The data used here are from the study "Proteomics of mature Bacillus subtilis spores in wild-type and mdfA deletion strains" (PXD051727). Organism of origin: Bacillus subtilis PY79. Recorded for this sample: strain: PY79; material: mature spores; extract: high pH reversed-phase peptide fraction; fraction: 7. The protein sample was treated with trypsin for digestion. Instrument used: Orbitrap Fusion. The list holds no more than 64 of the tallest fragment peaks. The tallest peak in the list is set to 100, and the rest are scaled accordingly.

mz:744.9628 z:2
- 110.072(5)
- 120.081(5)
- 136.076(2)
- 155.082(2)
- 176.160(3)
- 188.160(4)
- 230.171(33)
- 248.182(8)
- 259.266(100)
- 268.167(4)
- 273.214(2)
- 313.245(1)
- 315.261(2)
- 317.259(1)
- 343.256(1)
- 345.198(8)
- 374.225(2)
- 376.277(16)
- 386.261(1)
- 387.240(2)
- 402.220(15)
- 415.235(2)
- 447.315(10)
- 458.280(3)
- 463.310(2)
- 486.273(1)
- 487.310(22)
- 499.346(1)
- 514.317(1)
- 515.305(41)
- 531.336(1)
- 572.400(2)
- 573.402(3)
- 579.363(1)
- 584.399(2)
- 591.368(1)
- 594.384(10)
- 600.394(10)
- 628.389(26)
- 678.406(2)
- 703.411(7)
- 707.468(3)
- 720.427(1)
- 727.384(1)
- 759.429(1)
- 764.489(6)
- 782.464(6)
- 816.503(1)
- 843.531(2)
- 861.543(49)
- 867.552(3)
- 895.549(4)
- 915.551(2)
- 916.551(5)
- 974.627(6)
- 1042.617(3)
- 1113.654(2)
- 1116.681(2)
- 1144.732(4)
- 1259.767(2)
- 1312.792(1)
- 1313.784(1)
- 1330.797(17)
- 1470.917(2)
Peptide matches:
- (tmt)-DGLLPGLFAK(tmt) (confidence 0.99)
PTMs: a TMT 6/10/11-plex tag on the N-terminus and a TMT 6/10/11-plex tag on K10 | Theoretical neutral mass: 1487.9117 Da | Explained intensity: 60% | Cleavages seen: 9 of 9 | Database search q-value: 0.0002
Identified fragments: 120.081 = immonium F; 155.082 = int(PG); 230.171 = whole tag; 268.167 = int(LPG); 345.198 = b_1; 374.225 = a_2; 376.277 = y_1; 402.220 = b_2; 415.235 = int(PGLF); 447.315 = y_2; 486.273 = int(PGLFA); 487.310 = a_3; 515.305 = b_3; 594.384 = y_3; 600.394 = a_4; 628.389 = b_4; 707.468 = y_4; 764.489 = y_5; 782.464 = b_6; 861.543 = y_6; 867.552 = a_7; 895.549 = b_7; 974.627 = y_7; 1042.617 = b_8; 1113.654 = b_9; 1144.732 = y_9